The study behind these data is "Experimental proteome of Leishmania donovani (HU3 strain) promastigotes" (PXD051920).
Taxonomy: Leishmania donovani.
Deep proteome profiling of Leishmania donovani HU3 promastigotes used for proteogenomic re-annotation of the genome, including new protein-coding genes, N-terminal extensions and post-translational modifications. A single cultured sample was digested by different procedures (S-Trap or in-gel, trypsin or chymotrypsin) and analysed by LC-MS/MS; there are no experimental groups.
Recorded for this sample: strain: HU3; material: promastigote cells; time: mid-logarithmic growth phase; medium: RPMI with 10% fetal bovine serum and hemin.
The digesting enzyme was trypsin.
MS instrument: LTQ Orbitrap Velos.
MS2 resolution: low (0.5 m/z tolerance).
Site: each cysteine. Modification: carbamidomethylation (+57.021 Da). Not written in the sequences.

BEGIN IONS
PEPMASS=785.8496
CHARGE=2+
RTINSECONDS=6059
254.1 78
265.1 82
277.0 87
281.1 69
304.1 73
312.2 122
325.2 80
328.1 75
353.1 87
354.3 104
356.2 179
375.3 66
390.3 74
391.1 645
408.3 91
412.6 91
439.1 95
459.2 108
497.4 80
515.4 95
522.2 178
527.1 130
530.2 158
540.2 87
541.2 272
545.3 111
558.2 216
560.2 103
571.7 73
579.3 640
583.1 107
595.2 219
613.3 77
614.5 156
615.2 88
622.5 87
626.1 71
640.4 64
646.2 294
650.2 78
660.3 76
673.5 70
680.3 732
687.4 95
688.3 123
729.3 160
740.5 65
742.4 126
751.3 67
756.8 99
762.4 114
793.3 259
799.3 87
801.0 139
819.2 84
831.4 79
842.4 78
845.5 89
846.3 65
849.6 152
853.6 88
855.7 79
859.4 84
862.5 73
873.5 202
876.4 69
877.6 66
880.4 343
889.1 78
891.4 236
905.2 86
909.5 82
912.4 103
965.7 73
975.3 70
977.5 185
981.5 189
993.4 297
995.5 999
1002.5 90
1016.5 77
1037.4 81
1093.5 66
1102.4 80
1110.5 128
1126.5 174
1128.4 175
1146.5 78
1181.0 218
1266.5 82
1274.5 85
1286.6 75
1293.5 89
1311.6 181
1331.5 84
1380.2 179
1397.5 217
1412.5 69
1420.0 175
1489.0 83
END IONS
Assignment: AAGSSAMDSITGMSER
Confidence: almost certain
Modifications: none; Molecular formula: C60H103N19O26S2; Theoretical neutral mass: 1569.6763 Da; Mass error: +5.3 ppm; Share of listed intensity explained: 36%; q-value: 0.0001
Peak labels:
- 304.1: y2
- 391.1: y3
- 522.2: y4
- 579.3: y5
- 680.3: y6
- 793.3: y7
- 880.4: y8
- 995.5: y9
- 1126.5: y10
- 891.4: b10
- 862.5: y8-H2O
- 977.5: y9-H2O
- 356.2: b5-H2O
- 558.2: b7-H2O
- 873.5: b10-H2O